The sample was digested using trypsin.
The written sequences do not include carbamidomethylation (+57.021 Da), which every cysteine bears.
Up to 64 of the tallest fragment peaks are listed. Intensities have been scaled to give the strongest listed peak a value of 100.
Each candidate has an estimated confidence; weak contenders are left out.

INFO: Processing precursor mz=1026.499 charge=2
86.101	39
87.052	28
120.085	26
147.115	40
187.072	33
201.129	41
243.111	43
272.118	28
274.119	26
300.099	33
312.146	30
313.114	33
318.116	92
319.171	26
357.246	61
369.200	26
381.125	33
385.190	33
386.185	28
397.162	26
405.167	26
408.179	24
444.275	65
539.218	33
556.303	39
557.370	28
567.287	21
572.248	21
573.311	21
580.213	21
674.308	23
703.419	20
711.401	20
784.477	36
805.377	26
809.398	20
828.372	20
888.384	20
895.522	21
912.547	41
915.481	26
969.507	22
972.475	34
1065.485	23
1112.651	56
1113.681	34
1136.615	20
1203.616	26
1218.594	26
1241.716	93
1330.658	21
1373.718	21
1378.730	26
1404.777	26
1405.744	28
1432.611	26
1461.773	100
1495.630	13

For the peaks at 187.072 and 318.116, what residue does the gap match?
That is a gap of 131.044, so it matches methionine (M) (residue mass 131.040).

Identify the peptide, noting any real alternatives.
EGMLCGYESIQNLLSPLK 99%

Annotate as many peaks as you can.
147.115 y1, 357.246 y3, 444.275 y4, 557.370 y5, 784.477 y7, 912.547 y8, 1112.651 y10, 1241.716 y11, 1404.777 y12, 1461.773 y13, 187.072 b2, 318.116 b3, 1495.630 b13, 895.522 y8-NH3, 300.099 b3-H2O

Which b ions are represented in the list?
b2, b3 and b13.